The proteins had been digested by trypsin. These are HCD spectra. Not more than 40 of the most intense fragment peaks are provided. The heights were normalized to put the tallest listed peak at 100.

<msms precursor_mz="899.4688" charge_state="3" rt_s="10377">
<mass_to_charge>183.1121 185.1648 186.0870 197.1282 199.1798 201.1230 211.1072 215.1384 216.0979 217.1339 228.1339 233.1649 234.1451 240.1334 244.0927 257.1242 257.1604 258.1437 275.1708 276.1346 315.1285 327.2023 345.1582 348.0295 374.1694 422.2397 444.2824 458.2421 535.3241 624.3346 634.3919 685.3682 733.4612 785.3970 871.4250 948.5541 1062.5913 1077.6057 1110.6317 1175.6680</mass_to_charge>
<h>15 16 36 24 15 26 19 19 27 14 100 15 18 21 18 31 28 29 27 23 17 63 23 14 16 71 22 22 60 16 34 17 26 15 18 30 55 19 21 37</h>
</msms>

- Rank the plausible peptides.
  #1 LNVMVADQASTYDILNSQVVLFQK [0.99]

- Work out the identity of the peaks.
    228.13 b2
  422.24 y3
  327.20 b3
  535.32 y4
  1062.59 y9
  1175.67 y10
  634.39 y5
  948.55 y8
  258.14 y2-NH3
  257.16 y2-H2O
  216.10 SQ internal
  275.17 y2
  733.46 y6
  345.16 NVM internal
  276.13 FQ internal
  458.24 b4
  211.11 b2-NH3
  871.43 b8
  244.09 DQ internal
  315.13 ADQ internal

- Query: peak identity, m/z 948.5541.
  For m/z 948.5541, the assignment is y8: the last 8 residues (SQVVLFQK), charge 1+.